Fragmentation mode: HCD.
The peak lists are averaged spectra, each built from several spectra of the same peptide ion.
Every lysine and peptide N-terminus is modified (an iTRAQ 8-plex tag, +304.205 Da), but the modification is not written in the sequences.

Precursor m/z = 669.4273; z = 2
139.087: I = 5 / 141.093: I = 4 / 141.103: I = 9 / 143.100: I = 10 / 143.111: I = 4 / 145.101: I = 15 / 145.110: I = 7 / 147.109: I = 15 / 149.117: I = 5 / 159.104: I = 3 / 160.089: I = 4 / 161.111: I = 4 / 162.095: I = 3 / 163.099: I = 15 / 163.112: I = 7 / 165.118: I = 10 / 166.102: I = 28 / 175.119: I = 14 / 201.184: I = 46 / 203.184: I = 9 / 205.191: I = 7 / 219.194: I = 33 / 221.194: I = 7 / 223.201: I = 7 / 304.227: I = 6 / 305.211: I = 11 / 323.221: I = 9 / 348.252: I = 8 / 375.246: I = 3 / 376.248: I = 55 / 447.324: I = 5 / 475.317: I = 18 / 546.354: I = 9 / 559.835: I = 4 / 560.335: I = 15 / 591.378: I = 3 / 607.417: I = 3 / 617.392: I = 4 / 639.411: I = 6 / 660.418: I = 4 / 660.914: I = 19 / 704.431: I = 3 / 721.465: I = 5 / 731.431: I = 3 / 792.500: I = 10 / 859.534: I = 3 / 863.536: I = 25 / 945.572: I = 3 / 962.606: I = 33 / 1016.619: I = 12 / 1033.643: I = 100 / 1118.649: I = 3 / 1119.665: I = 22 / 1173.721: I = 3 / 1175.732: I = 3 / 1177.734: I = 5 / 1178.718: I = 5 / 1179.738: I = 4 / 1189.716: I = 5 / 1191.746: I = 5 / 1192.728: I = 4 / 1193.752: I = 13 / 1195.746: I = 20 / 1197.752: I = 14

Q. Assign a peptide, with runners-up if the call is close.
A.
* AVAANKR, confident

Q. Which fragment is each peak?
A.
- 175.119: y(1)
- 607.417: y(2)
- 721.465: y(3)
- 792.500: y(4)
- 863.536: y(5)
- 962.606: y(6)
- 376.248: b(1)
- 475.317: b(2)
- 546.354: b(3)
- 617.392: b(4)
- 731.431: b(5)
- 704.431: y(3)-NH3
- 945.572: y(6)-NH3
- 348.252: a(1)
- 447.324: a(2)
- 660.418: precursor-H2O++
- 660.914: precursor-NH3++
- 305.211: intact tag

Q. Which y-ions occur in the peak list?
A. y1, y2, y3, y4, y5 and y6.

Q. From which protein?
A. Stringent starvation protein A (sspA, P0ACA3), residues 2 to 8.

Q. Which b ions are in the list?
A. b1, b2, b3, b4 and b5.